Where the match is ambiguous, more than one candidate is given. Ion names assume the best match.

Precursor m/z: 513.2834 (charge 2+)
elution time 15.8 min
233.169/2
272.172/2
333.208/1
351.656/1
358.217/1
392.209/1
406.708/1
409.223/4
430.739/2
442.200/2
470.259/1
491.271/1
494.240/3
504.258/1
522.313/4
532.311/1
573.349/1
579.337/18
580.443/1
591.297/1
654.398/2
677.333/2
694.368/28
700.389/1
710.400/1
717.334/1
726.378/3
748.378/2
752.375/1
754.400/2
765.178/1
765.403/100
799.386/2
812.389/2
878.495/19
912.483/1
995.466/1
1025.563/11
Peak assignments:
  272.172 y2 +PR
  409.223 y3 +H
  522.313 y4 +L
  579.337 y5 +G
  694.368 y6 +D
  765.403 y7 +A
  878.495 y8 +L
  754.400 b7
  392.209 y3-NH3
  677.333 y6-NH3
  748.378 y7-NH3
  430.739 y8-H2O²⁺
  233.169 a2
Interpretation: FLADGLHPR [0.99]
Modifications: none | Molecular formula: C47H72N14O12 | Calculated monoisotopic mass: 1024.5454 Da | Share of listed intensity explained: 80% | Backbone bonds with an ion: 7 of 8 | Order taken from the database: P8-R9

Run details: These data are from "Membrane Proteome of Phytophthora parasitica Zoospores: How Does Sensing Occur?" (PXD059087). The sample is from Phytophthora nicotianae. Experimental condition: material: zoospore flagella membrane fraction; time: zoospore stage; medium: V8 liquid medium, then 2% water agar for 7 days, zoospores released in water; extract: membrane-enriched (Mem-PER), SDS-PAGE gel band in-gel tryptic digest. The proteins were cleaved with trypsin. Measurements were performed with timsTOF Pro as the instrument.